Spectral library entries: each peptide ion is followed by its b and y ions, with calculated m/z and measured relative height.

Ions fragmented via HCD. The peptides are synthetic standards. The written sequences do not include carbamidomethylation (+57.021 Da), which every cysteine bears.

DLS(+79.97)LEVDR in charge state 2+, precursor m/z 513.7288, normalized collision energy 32
1) 518.257 [1000] (y4+)
2) 389.214 [410] (y3+)
3) 631.341 [360] (y5+)
4) 175.119 [290] (y1+)
5) 229.118 [180] (b2+)
6) 798.339 [170] (y6+)
7) 290.146 [120] (y2+)
8) 396.117 [50] (b3+)

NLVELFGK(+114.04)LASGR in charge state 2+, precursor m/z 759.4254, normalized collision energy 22
1) 802.453 [1000] (y7+)
2) 949.521 [970] (y8+)
3) 1191.648 [910] (y10+)
4) 645.862 [790] (y11++)
5) 1199.678 [670] (b10+)
6) 319.172 [560] (y3+)
7) 327.203 [470] (b3+)
8) 702.404 [440] (y12++)
9) 228.134 [390] (b2+)
10) 716.398 [390] (b6+)
11) 1286.710 [380] (b11+)
12) 1062.605 [370] (y9+)
13) 456.245 [350] (b4+)
14) 232.140 [340] (y2+)
15) 390.210 [340] (y4+)
16) 569.329 [340] (b5+)
17) 1128.641 [330] (b9+)
18) 503.294 [320] (y5+)
19) 1290.716 [320] (y11+)
20) 1015.557 [200] (b8+)
21) 175.119 [160] (y1+)

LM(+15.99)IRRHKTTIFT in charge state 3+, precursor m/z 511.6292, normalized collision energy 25
1) 707.411 [1000] (b11++)
2) 633.877 [767] (b10++)
3) 120.066 [575] (y1+)
4) 267.134 [397] (y2+)
5) 577.335 [68] (b9++)

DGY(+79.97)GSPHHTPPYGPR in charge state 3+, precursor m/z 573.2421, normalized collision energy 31
1) 686.362 [1000] (y6+)
2) 343.685 [560] (y6++)
3) 589.309 [390] (y5+)
4) 651.821 [370] (y12++)
5) 787.410 [350] (y7+)
6) 773.335 [310] (y13++)
7) 579.794 [250] (y10++)
8) 924.469 [190] (y8+)
9) 416.085 [170] (b3+)
10) 462.738 [120] (y8++)
11) 531.267 [120] (y9++)
12) 794.250 [120] (b7+)
13) 173.056 [110] (b2+)
14) 295.158 [80] (y5++)
15) 492.257 [70] (y4+)
16) 516.682 [70] (b9++)
17) 466.158 [60] (b8++)
18) 801.846 [60] (y14++)
19) 329.193 [50] (y3+)
20) 623.310 [50] (y11++)
21) 473.107 [40] (b4+)
22) 560.139 [40] (b5+)
23) 175.119 [10] (y1+)
24) 272.172 [10] (y2+)
25) 931.309 [10] (b8+)